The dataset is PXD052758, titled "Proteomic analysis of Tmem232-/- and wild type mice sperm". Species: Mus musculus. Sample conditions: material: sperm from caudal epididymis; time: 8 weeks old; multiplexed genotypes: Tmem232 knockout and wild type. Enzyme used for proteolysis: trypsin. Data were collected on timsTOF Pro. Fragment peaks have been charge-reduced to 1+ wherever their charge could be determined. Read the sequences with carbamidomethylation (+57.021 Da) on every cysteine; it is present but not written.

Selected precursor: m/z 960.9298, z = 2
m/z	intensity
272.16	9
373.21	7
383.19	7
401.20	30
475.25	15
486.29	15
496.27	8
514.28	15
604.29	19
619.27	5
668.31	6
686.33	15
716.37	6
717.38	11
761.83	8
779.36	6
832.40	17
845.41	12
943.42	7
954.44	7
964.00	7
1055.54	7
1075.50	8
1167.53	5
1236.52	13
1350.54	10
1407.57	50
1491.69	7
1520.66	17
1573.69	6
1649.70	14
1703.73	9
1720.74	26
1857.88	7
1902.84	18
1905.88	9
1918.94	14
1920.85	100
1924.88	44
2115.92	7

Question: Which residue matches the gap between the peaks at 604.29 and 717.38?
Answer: Subtraction gives 113.09, which matches the residue mass of leucine or isoleucine (L/I) (113.08).

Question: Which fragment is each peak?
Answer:
| m/z | ion |
|---|---|
| 475.25 | y4 |
| 604.29 | y5 +E |
| 717.38 | y6 +L |
| 832.40 | y7 +D |
| 1075.50 | y9 +NE |
| 1350.54 | y11 +DC |
| 1407.57 | y12 +G |
| 1520.66 | y13 +L |
| 1649.70 | y14 +E |
| 1720.74 | y15 +A |
| 272.16 | b3 +SLA |
| 401.20 | b4 +E |
| 514.28 | b5 +L |
| 686.33 | b7 +GD |
| 943.42 | y8-H2O |
| 1703.73 | y15-NH3 |
| 383.19 | b4-H2O |
| 496.27 | b5-H2O |
| 668.31 | b7-H2O |
| 373.21 | a4 |
| 486.29 | a5 |
| 1920.85 | parent |

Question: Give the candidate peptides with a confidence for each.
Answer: SLAELGDCNEDLEQAEK - almost certain

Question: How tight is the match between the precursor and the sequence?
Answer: By calculation the m/z is 960.9282, which means an error of +1.7 ppm.

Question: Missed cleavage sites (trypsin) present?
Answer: None were missed.

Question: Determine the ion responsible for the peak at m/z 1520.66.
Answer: It is y13 at m/z 1520.66: the last 13 residues (LGDCNEDLEQAEK), charge 1+.